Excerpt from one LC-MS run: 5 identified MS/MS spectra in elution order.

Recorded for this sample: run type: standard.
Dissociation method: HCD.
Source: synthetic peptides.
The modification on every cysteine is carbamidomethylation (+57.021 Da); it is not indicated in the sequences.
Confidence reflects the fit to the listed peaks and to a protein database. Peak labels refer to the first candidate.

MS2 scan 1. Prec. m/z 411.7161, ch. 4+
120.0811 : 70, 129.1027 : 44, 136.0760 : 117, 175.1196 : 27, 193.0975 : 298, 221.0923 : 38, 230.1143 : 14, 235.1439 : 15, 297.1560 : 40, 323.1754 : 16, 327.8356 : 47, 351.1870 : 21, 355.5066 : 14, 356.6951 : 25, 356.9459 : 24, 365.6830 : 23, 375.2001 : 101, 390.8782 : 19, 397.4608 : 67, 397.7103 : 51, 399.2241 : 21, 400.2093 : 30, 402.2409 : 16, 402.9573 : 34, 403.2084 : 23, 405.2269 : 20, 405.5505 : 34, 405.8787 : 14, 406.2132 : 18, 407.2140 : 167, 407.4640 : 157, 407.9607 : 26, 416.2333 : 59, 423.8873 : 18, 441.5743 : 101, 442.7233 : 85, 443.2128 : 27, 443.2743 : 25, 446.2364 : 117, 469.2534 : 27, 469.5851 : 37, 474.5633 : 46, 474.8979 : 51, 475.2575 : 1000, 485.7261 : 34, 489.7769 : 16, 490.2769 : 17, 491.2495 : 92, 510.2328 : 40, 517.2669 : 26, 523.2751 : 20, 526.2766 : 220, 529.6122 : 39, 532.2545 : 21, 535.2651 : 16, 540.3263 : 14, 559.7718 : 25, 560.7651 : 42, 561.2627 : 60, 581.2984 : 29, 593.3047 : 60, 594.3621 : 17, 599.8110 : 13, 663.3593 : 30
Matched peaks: 175.1196 = y1 +R | 375.2001 = y3 +AE | 446.2364 = y4 +A | 593.3047 = y5 +F | 297.1560 = y5 2+ | 365.6830 = y6 2+ +H | 442.7233 = y8 2+ +PG | 491.2495 = y9 2+ +P | 327.8356 = y9 3+ | 441.5743 = y12 3+ +GRK | 475.2575 = y13 3+ +T | 356.6951 = y13 4+ | 529.6122 = y14 3+ +Y | 397.4608 = y14 4+ | 221.0923 = b2 +GY | 535.2651 = b5 +TGR | 663.3593 = b6 +K | 526.2766 = b10 2+ | 351.1870 = b10 3+ | 599.8110 = b11 2+ +F | 400.2093 = b11 3+ | 423.8873 = b12 3+ +A | 323.1754 = b6-H2O 2+ | 517.2669 = b10-H2O 2+ | 193.0975 = a2 | 407.2140 = precursor-H2O 4+ | 407.4640 = precursor-NH3 4+ | 443.2743 = internal-TGRK | 120.0811 = Imm-F | 136.0760 = Imm-Y | 356.9459 = y13 4+ 13C | 397.7103 = y14 4+ 13C
Best candidate: GYTGRKPPGHFAAER 0.99
Precursor error: +1.5 ppm
Order taken from the database: G4-R5, P8-G9, A13-E14

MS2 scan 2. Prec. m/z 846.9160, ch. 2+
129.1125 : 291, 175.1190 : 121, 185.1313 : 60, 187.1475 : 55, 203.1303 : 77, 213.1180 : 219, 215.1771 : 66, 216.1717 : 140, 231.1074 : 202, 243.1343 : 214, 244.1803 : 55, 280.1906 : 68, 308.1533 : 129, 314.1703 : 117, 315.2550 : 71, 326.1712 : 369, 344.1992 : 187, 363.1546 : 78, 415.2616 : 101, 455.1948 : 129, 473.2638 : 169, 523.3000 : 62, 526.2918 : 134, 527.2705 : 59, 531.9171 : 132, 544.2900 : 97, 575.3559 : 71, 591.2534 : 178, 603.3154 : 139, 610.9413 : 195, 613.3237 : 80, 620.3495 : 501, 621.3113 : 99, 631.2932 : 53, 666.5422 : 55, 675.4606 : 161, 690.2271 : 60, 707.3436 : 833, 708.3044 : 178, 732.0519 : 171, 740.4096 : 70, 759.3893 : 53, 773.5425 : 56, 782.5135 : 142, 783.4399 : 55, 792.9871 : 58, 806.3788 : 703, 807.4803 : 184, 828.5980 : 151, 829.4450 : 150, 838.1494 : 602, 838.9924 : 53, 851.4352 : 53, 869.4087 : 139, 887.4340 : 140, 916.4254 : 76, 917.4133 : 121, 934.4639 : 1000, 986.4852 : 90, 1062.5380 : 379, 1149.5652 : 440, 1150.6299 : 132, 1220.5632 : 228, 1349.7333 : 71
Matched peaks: 175.1190 = y1 +R | 806.3788 = y7 | 1062.5380 = y9 +KQ | 1149.5652 = y10 +S | 631.2932 = b6 | 759.3893 = b7 +K | 887.4340 = b8 +Q | 916.4254 = y8-H2O | 917.4133 = y8-NH3 | 326.1712 = b3-H2O | 314.1703 = internal-LEA | 129.1125 = Imm-R
Best candidate: ETLEASKQVSPCSTR 0.90
Precursor error: +1.5 ppm
Order taken from the database: E1-A5, V9-T14

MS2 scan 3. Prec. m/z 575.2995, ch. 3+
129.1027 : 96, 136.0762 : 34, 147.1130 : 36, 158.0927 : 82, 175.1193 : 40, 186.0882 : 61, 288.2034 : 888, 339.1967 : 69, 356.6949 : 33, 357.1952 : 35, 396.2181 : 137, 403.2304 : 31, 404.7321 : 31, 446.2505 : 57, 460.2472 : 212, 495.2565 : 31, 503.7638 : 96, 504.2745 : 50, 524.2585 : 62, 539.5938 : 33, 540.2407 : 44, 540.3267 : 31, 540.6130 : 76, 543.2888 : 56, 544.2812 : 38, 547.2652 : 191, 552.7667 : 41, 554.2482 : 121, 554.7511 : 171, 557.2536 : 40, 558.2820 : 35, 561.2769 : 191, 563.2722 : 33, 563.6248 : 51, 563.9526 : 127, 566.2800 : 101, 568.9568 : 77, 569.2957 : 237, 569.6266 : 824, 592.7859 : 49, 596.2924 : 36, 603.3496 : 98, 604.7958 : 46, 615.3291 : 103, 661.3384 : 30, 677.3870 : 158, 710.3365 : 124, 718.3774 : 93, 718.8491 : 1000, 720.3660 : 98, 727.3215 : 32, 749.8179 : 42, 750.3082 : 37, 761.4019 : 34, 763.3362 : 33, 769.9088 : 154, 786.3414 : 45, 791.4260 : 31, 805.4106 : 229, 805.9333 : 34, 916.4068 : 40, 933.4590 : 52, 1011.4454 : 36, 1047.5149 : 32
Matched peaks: 175.1193 = y1 +R | 288.2034 = y2 +L | 403.2304 = y3 +D | 603.3496 = y5 +SL | 718.3774 = y6 +D | 805.4106 = y7 +S | 933.4590 = y8 +Q | 1047.5149 = y9 +N | 524.2585 = y9 2+ | 592.7859 = y10 2+ +H | 720.3660 = y12 2+ +RV | 769.9088 = y13 2+ +V | 186.0882 = b2 +NA | 540.3267 = b5 +VRV | 677.3870 = b6 +H | 339.1967 = b6 2+ | 791.4260 = b7 +N | 396.2181 = b7 2+ | 460.2472 = b8 2+ +Q | 503.7638 = b9 2+ +S | 561.2769 = b10 2+ +D | 604.7958 = b11 2+ +S | 661.3384 = b12 2+ +L | 718.8491 = b13 2+ +D | 761.4019 = y13-NH3 2+ | 495.2565 = b9-NH3 2+ | 552.7667 = b10-NH3 2+ | 710.3365 = b13-NH3 2+ | 158.0927 = a2 | 569.2957 = precursor-H2O 3+ | 569.6266 = precursor-NH3 3+
Best candidate: NAVRVHNQSDSLDLR 0.99
Precursor error: +0.3 ppm
Order taken from the database: N1-A2, R4-V5

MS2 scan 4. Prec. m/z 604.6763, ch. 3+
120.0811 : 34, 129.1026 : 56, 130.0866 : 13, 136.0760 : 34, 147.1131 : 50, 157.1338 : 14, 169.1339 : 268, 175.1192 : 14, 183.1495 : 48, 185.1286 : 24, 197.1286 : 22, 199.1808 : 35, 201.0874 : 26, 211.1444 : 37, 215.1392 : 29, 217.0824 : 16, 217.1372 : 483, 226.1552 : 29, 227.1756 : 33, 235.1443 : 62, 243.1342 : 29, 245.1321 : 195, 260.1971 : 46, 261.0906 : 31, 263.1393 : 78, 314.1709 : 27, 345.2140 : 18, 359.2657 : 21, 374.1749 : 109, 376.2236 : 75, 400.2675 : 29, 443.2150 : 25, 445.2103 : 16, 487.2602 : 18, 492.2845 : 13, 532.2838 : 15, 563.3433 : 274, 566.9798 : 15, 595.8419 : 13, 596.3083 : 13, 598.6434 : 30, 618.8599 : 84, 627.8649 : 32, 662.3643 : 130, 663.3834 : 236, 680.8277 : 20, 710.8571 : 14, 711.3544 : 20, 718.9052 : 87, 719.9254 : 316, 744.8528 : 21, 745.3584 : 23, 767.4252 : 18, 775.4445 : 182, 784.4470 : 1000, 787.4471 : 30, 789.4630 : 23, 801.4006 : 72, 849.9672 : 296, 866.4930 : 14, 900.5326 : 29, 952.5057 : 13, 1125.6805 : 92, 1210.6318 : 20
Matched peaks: 147.1131 = y1 +K | 260.1971 = y2 +L | 359.2657 = y3 +V | 787.4471 = y6 +NWQ | 900.5326 = y7 +I | 1125.6805 = y9 +PK | 563.3433 = y9 2+ | 627.8649 = y10 2+ +E | 663.3834 = y11 2+ +A | 719.9254 = y12 2+ +L | 784.4470 = y13 2+ +E | 849.9672 = y14 2+ +M | 566.9798 = y14 3+ | 245.1321 = b2 +LM | 374.1749 = b3 +E | 487.2602 = b4 +L | 129.1026 = y1-H2O | 130.0866 = y1-NH3 | 618.8599 = y10-H2O 2+ | 775.4445 = y13-H2O 2+ | 217.1372 = a2 | 157.1338 = internal-LA-CO | 185.1286 = internal-LA | 201.0874 = internal-AE | 215.1392 = internal-EL-CO | 226.1552 = internal-PK | 243.1342 = internal-EL | 261.0906 = internal-ME | 314.1709 = internal-ELA | 443.2150 = internal-ELAE | 445.2103 = internal-MELA | 767.4252 = internal-PKINWQ
Best candidate: LMELAEPKINWQVLK 0.99
Precursor error: +3.1 ppm
Order taken from the database: P7-K8, N10-Q12

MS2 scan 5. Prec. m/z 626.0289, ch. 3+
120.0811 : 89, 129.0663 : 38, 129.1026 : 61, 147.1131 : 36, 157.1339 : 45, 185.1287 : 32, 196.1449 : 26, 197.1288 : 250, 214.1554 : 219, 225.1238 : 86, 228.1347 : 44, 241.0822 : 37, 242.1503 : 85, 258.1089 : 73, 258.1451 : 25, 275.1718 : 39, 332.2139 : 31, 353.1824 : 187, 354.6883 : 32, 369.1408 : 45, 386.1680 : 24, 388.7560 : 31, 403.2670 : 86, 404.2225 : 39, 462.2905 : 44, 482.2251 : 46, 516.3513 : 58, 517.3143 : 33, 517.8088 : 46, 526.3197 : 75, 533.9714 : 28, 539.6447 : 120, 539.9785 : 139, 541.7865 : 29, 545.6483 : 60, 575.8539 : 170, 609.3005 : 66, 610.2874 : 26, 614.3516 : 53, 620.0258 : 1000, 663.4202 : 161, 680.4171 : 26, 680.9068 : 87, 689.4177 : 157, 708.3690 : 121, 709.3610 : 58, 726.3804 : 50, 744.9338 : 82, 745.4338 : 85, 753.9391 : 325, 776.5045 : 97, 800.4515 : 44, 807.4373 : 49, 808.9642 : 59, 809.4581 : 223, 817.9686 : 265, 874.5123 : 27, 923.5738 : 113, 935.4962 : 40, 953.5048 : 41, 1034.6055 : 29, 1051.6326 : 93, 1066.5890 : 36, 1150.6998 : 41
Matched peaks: 147.1131 = y1 +K | 275.1718 = y2 +Q | 403.2670 = y3 +K | 516.3513 = y4 +I | 663.4202 = y5 +F | 332.2139 = y5 2+ | 776.5045 = y6 +L | 388.7560 = y6 2+ | 923.5738 = y7 +F | 462.2905 = y7 2+ | 1051.6326 = y8 +Q | 526.3197 = y8 2+ | 1150.6998 = y9 +V | 575.8539 = y9 2+ | 689.4177 = y11 2+ +QV | 753.9391 = y12 2+ +E | 817.9686 = y13 2+ +Q | 545.6483 = y13 3+ | 874.5123 = y14 2+ +I | 242.1503 = b2 +QI | 726.3804 = b6 | 953.5048 = b8 +VQ | 129.1026 = y1-H2O | 258.1451 = y2-NH3 | 1034.6055 = y8-NH3 | 517.8088 = y8-NH3 2+ | 680.9068 = y11-NH3 2+ | 744.9338 = y12-H2O 2+ | 808.9642 = y13-H2O 2+ | 809.4581 = y13-NH3 2+ | 225.1238 = b2-NH3 | 353.1824 = b3-NH3 | 482.2251 = b4-NH3 | 609.3005 = b5-H2O | 610.2874 = b5-NH3 | 708.3690 = b6-H2O | 807.4373 = b7-H2O | 935.4962 = b8-H2O | 214.1554 = a2 | 620.0258 = precursor-H2O 3+ | 228.1347 = internal-QV | 258.1089 = internal-QE | 386.1680 = internal-QEQ | 517.3143 = internal-FIKQ | 120.0811 = Imm-F | 745.4338 = y12-H2O 2+ 13C
Best candidate: QIQEQVVQFLFIKQK 0.99
Precursor error: +1.6 ppm
Order taken from the database: Q5-V6